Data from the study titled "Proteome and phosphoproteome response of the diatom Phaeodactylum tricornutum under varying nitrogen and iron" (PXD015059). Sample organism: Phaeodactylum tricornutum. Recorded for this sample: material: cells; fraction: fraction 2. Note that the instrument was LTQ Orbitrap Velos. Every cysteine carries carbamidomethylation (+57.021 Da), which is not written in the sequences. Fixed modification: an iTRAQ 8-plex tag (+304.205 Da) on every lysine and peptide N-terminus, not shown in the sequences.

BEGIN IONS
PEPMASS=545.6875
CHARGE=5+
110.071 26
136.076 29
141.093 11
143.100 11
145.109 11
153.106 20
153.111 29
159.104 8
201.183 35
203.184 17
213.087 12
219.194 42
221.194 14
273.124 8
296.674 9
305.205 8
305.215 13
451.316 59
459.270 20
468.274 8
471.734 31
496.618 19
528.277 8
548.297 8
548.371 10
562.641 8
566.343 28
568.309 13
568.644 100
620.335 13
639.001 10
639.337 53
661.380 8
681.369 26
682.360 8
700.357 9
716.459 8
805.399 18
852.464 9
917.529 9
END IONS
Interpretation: YSSYHIKTDPDQDDK
How sure: high, 99%
PTMs: only the fixed ones; Precursor mass error: -5.8 ppm; Bonds covered: 10 of 14; Observed mass: 2723.401 Da; Order taken from the database: S2-Y4, T8-D9, P10-D11
Peak annotations: 110.07 -> imm H; 136.08 -> imm Y; 213.09 -> int(DP); 305.22 -> cleaved tag; 451.32 -> y1; 468.27 -> b1; 471.73 -> b5++; 496.62 -> b7+++; 528.28 -> b6++; 566.34 -> y2; 568.64 -> b9+++; 639.34 -> b11+++; 681.37 -> y3; 805.40 -> b4; 852.46 -> b9++